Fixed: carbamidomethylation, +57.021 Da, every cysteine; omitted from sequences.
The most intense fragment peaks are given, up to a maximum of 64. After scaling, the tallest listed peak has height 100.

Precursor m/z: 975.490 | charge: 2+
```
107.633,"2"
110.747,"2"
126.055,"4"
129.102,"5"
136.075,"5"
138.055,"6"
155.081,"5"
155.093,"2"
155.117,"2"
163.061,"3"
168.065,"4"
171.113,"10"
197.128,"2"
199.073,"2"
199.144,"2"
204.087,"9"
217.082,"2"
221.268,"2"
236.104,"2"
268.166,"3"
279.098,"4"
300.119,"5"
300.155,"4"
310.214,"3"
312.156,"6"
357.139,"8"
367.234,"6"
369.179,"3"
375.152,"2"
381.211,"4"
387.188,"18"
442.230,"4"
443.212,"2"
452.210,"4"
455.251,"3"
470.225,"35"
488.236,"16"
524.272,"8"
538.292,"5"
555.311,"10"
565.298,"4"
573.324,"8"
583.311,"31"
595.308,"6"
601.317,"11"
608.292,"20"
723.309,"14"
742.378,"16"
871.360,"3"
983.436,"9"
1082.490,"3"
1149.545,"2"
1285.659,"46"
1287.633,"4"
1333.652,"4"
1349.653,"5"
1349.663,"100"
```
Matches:
1. LGTDTIPGIVIM(+15.99)N(+0.98)GTSESK | 90%
Mods: oxidation on M12 and deamidation on N13
Molecular formula: C82H140N20O32S
Calculated monoisotopic mass: 1948.9663 Da
Labelled peaks:
```
107.633,"2" = unassigned
110.747,"2" = unassigned
126.055,"4" = unassigned
129.102,"5" = y(1)-H2O
136.075,"5" = unassigned
138.055,"6" = unassigned
155.081,"5" = internal-PG
155.093,"2" = unassigned
155.117,"2" = unassigned
163.061,"3" = unassigned
168.065,"4" = unassigned
171.113,"10" = b(2)
197.128,"2" = unassigned
199.073,"2" = internal-TD-H2O
199.144,"2" = unassigned
204.087,"9" = unassigned
217.082,"2" = internal-TD
221.268,"2" = unassigned
236.104,"2" = unassigned
268.166,"3" = internal-IPG
279.098,"4" = unassigned
300.119,"5" = unassigned
300.155,"4" = unassigned
310.214,"3" = unassigned
312.156,"6" = unassigned
357.139,"8" = unassigned
367.234,"6" = internal-PGIV
369.179,"3" = b(4)-H2O
375.152,"2" = internal-GTDT
381.211,"4" = unassigned
387.188,"18" = b(4)
442.230,"4" = unassigned
443.212,"2" = unassigned
452.210,"4" = unassigned
455.251,"3" = unassigned
470.225,"35" = b(5)-H2O
488.236,"16" = b(5)
524.272,"8" = unassigned
538.292,"5" = unassigned
555.311,"10" = unassigned
565.298,"4" = unassigned
573.324,"8" = a(6)
583.311,"31" = b(6)-H2O
595.308,"6" = unassigned
601.317,"11" = b(6)
608.292,"20" = y(6)
723.309,"14" = unassigned
742.378,"16" = unassigned
871.360,"3" = unassigned
983.436,"9" = y(9)
1082.490,"3" = unassigned
1149.545,"2" = unassigned
1285.659,"46" = y(13)-CH4SO
1287.633,"4" = unassigned
1333.652,"4" = unassigned
1349.653,"5" = unassigned
1349.663,"100" = y(13)
```

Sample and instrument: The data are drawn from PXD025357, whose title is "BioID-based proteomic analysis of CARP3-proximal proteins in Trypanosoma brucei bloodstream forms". The sample was sourced from Trypanosoma brucei. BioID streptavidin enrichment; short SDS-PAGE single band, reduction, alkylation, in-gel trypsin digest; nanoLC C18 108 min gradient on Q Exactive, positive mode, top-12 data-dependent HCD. Conditions of this sample: material: cells; time: bloodstream form. The proteins had been digested by trypsin. Which instrument? Q Exactive. The software merged each recognised isotope cluster into one peak at charge 1.